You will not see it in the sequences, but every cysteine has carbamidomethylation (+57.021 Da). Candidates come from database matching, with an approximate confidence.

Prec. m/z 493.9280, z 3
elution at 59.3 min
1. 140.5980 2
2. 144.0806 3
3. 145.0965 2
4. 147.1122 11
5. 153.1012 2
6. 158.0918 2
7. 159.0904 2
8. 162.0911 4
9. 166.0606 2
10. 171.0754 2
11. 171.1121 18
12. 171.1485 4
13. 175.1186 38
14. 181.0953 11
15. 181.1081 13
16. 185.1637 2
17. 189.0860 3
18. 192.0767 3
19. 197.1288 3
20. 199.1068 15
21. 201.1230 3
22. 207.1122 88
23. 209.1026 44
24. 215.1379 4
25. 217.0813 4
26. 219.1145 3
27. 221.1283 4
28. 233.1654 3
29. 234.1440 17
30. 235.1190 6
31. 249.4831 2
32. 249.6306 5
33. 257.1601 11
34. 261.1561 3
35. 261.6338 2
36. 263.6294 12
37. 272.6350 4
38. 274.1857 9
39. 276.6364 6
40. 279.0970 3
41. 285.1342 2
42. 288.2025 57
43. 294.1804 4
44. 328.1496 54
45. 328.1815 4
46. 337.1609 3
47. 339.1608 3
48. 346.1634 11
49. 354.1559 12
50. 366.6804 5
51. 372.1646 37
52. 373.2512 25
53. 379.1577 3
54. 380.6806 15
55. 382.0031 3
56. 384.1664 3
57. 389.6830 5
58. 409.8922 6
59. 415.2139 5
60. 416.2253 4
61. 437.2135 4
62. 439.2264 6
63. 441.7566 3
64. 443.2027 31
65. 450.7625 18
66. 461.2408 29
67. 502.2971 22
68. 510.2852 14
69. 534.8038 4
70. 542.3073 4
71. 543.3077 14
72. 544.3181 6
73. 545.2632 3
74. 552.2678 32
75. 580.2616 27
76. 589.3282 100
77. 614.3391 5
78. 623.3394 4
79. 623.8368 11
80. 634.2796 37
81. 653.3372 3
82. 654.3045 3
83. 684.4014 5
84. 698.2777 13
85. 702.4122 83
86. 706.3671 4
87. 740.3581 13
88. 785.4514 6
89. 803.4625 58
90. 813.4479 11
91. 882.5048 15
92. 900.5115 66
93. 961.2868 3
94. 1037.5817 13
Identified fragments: y1 +R at 175.1186 | y2 +V at 274.1857 | y3 +V at 373.2512 | y4 +E at 502.2971 | y5 +S at 589.3282 | y6 +L at 702.4122 | y7 +T at 803.4625 | y8 +P at 900.5115 | y8(2+) at 450.7625 | y9 +H at 1037.5817 | y11(2+) +HA at 623.3394 | b3 +SFH at 372.1646 | b4 +A at 443.2027 | b5 +H at 580.2616 | b6(2+) +P at 339.1608 | b7(2+) +T at 389.6830 | b12(2+) at 653.3372 | y1-17 at 158.0918 | y2-17 at 257.1601 | y6-18 at 684.4014 | y7-18 at 785.4514 | y8-18 at 882.5048 | y8-18(2+) at 441.7566 | y9-18(2+) at 510.2852 | y11-18(2+) at 614.3391 | b3-18 at 354.1559 | b7-18(2+) at 380.6806 | b8-18(2+) at 437.2135 | b10-18(2+) at 545.2632 | a2 at 207.1122 | a5 at 552.2678 | int(PT-28) at 171.1121 | int(PT-18) at 181.0953 | int(HA-28) at 181.1081 | int(SE-28) at 189.0860 | int(TL-18) at 197.1288 | int(PT) at 199.1068 | int(LS) at 201.1230 | int(HA) at 209.1026 | int(TL) at 215.1379 | int(SE) at 217.0813 | int(HP) at 235.1190 | int(FH) at 285.1342 | int(HAH) at 346.1634
Best candidate: SFHAHPTLSEVVR (prob. 99%)
Elemental formula: C66H102N20O19
Explained intensity: 68%
Bonds covered: 11 of 12
Protein: Dihydrolipoyl dehydrogenase (B9G79_05640, A0A1Z3N6K9)
Residues: 444-456
Protein's organism: Bdellovibrio bacteriovorus
Observed mass: 1478.762 Da

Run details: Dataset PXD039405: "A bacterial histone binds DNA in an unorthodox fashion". Conditions of this sample: organism: Bdellovibrio bacteriovorus; material: cells; extract: whole cell extract; method: Q Exactive, HCD, 120 min gradient. Digestion: trypsin. Peptide fragmentation: HCD.